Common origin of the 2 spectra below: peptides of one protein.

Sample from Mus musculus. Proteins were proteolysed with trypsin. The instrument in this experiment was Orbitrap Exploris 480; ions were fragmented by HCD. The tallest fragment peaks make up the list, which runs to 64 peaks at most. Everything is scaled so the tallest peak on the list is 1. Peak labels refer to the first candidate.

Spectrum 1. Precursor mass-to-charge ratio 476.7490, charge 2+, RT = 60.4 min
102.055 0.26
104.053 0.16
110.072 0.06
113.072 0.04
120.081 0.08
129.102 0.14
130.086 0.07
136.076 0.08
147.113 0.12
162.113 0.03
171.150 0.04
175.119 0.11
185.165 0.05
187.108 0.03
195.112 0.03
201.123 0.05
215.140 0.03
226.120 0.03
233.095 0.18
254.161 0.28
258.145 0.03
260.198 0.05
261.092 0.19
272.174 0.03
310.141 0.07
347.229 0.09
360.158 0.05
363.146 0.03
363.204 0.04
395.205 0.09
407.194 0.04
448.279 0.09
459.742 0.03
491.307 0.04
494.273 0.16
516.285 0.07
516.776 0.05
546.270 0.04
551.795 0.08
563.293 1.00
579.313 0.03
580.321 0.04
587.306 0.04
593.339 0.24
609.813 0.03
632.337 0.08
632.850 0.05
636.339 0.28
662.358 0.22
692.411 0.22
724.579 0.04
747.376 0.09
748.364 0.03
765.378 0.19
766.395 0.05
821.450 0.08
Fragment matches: 102.055 [immonium E] | 104.053 [immonium M] | 136.076 [immonium Y] | 175.119 [y1] | 233.095 [a2] | 261.092 [b2] | 360.158 [b3] | 395.205 [y3] | 494.273 [y4] | 593.339 [y5] | 692.411 [y6] | 821.450 [y7]
Call: MEVVVYGR - 99%

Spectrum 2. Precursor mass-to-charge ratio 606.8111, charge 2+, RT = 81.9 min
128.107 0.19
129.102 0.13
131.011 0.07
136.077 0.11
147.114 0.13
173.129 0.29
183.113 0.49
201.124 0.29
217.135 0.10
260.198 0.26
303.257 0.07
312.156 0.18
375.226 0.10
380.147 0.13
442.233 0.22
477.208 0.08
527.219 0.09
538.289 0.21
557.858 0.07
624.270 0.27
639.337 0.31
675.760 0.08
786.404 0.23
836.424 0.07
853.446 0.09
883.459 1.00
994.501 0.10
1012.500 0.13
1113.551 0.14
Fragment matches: 129.102 [y1-H2O] | 136.077 [immonium Y] | 147.114 [y1] | 173.129 [a2] | 183.113 [b2-H2O] | 201.124 [b2] | 260.198 [y2] | 312.156 [b3-H2O] | 375.226 [y3] | 380.147 [int(TYD)] | 442.233 [y7²⁺] | 527.219 [int(FTYD)] | 538.289 [y4] | 624.270 [int(PFTYD)] | 639.337 [y5] | 786.404 [y6] | 883.459 [y7] | 994.501 [y8-H2O] | 1012.500 [y8] | 1113.551 [y9]
Call: VTEPFTYDLK - 99%

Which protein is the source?
Interferon-activable protein 204 (Ifi204, P0DOV2).

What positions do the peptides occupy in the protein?
VTEPFTYDLK (440-449), MEVVVYGR (569-576).

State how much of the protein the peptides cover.
3% of the protein: 18 of 619 residues.